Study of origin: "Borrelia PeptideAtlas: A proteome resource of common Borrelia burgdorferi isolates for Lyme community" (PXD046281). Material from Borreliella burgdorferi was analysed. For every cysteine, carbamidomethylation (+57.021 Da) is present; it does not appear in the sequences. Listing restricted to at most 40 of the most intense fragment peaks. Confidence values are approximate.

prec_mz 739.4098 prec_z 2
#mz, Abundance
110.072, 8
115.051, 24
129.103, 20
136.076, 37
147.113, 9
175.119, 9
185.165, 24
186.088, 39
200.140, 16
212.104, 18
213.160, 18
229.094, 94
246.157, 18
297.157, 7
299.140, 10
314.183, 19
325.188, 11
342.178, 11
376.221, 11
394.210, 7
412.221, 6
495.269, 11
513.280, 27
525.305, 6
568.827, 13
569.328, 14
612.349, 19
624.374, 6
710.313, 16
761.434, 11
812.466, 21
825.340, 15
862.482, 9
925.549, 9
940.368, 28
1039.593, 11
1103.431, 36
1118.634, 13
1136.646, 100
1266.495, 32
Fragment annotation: 147.113 (y1 +K), 376.221 (y3 +TQ), 513.280 (y4 +H), 612.349 (y5 +V), 812.466 (y7 +SI), 925.549 (y8 +I), 1039.593 (y9 +N), 1136.646 (y10 +P), 568.827 (y10 2+), 129.103 (y1-H2O), 495.269 (y4-H2O), 1118.634 (y10-H2O), 325.188 (int(IPN)), 412.221 (int(PNIS)), 525.305 (int(PNISI)), 624.374 (int(PNISIV)), 110.072 (imm H), 569.328 (y10 2+ 13C)
Peptide candidates:
1. [Acetyl]-AN[Deamidated]IPNISIVHTQK: 0.85
Chemical formula: C65H108N18O21
Mass error: +7.7 ppm
Backbone bonds with an ion: 8 of 12
Neutral mass: 1476.805 Da